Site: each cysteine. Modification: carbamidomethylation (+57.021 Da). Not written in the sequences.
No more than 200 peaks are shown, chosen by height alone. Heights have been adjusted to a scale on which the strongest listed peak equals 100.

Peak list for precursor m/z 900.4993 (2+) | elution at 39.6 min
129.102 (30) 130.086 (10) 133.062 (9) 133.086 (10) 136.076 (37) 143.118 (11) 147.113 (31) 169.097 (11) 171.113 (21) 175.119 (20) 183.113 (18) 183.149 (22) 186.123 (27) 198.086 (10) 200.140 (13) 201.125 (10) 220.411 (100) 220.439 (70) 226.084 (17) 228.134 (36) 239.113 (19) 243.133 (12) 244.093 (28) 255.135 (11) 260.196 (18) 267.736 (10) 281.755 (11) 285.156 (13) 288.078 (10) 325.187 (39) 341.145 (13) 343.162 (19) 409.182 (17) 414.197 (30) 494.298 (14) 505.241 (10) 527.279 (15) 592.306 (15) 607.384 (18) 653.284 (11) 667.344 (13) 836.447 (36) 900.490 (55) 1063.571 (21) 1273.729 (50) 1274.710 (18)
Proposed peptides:
* LGINEPININDISFIK (confidence 99%)
Mods: none
Share of listed intensity explained: 39%
From protein: Uncharacterized protein (PF3D7_0726400, C0H4P4)
Residues: 1518-1533
Precursor neutral mass: 1798.984 Da
Peak assignments: y1-H2O at 129.102, y1-NH3 at 130.086, a2 at 143.118, y1 at 147.113, b2 at 171.113, y2 at 260.196, internal-GIN at 285.156, internal-PIN at 325.187, internal-NEP at 341.145, internal-IND at 343.162, internal-GINE at 414.197, y4 at 494.298, b5 at 527.279, y5 at 607.384, internal-PININD at 667.344, y7 at 836.447, y9 at 1063.571, y11 at 1273.729

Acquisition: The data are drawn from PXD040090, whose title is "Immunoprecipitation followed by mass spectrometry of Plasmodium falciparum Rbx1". The biological source of the sample is Plasmodium falciparum 3D7. The sample: genotype: episomal PfRbx1-myc expression; treatment: Myc-Trap immunoprecipitation; extract: anti-Myc immunoprecipitate eluate. The peptides come from proteins digested with trypsin. Precursors were fragmented using HCD; instrument: Q Exactive HF.